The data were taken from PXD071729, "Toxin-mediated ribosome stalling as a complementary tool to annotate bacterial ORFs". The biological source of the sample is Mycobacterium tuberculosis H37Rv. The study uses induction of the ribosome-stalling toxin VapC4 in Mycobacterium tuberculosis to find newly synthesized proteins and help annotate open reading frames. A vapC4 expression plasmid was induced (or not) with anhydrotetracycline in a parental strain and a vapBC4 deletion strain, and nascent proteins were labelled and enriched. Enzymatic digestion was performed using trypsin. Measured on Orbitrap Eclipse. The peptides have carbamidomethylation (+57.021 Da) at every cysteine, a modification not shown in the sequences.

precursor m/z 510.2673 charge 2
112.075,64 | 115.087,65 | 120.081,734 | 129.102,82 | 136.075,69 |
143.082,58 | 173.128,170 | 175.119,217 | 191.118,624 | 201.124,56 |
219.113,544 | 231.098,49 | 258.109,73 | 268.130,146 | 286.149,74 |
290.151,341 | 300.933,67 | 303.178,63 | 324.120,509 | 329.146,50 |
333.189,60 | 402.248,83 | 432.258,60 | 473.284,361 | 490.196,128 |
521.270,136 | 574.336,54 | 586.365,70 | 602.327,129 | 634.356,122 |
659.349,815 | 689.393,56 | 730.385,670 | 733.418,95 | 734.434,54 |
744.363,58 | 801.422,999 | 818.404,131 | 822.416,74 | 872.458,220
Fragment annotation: 115.087 = internal AA-CO, 120.081 = imm F, 143.082 = internal AA, 175.119 = y1, 191.118 = a2, 219.113 = b2, 258.109 = internal AGE, 286.149 = y2-NH3, 290.151 = b3, 303.178 = y2, 329.146 = internal AAGE, 402.248 = y3, 473.284 = y4, 602.327 = y5, 659.349 = y6, 730.385 = y7, 801.422 = y8, 872.458 = y9
Potential peptides: {"FAAAGEAVQR": "99%"}
Modifications: none | Molecular formula: C44H70N14O14 | Precursor mass error: +0.4 ppm | Explained intensity: 73% | Cleavages seen: 9 of 9 | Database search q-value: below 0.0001 | Source protein: DNA repair protein RecN (recN, P9WHI7) | Taxon: Mycobacterium tuberculosis